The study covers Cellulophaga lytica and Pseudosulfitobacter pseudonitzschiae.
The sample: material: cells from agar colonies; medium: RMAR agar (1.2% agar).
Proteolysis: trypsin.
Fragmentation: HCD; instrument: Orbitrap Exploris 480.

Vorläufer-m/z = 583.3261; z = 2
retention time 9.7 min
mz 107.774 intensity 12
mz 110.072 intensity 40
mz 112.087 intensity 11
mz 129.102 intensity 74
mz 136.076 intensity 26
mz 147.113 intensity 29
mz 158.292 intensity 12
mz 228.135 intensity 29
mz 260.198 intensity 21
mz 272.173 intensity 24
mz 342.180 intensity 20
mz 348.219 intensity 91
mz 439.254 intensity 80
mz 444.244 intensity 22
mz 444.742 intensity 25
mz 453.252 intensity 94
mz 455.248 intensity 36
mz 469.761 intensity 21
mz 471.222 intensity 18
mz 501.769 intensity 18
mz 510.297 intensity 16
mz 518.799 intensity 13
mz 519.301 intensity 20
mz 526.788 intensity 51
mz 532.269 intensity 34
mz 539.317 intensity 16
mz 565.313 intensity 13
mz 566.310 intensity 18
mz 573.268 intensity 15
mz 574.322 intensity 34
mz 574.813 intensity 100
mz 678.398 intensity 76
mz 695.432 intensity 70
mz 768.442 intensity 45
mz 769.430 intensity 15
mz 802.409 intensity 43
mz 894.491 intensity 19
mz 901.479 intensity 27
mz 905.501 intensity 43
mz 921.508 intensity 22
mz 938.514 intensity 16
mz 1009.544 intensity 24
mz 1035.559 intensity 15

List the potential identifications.
LNNEPIGRPR
Assignment confidence: very high, 99%

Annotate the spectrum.
m/z 272.17: y2
m/z 695.43: y6
m/z 348.22: y6++
m/z 938.51: y8
m/z 469.76: y8++
m/z 526.79: y9++
m/z 228.14: b2
m/z 342.18: b3
m/z 471.22: b4
m/z 894.49: b8
m/z 678.40: y6-NH3
m/z 921.51: y8-NH3
m/z 574.32: precursor-H2O++
m/z 574.81: precursor-NH3++
m/z 112.09: imm R-NH3